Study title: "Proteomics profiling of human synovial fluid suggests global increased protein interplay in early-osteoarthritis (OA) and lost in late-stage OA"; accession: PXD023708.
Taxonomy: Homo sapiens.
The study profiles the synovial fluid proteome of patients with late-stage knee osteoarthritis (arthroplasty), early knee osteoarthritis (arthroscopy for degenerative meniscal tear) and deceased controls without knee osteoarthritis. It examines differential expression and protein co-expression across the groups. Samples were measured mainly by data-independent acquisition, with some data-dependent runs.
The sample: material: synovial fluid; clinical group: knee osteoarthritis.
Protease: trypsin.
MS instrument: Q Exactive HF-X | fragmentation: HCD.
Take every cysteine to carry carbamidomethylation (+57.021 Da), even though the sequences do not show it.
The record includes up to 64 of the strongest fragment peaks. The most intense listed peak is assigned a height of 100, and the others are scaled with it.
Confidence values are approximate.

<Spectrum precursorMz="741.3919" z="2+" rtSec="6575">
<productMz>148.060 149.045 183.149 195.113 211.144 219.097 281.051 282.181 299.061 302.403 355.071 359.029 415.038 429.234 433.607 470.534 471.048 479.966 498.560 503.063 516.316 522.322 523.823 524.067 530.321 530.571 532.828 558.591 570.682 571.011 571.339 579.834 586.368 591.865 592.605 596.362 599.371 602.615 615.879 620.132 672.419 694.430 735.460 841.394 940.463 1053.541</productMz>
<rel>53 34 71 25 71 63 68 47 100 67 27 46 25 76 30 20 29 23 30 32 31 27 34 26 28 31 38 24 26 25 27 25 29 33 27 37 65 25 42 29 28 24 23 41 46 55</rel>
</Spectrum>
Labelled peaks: 148.06 (y1 +E), 219.10 (y2 +A), 429.23 (y4 +PL), 841.39 (b8), 940.46 (b9 +V), 1053.54 (b10 +L)
Shortlist:
* VPTADLEDVLPLAE	strong, 90%
Elemental formula: C66H108N14O24 | Calculated mass: 1480.7661 Da | Error: +2.1 ppm | Explained intensity: 19% | Backbone bonds with an ion: 5 of 13 | From protein: Vitamin D-binding protein (GC, P02774) | Observed mass: 1480.769 Da | Order not fixed by the main ion series: V1-D8, P11-L12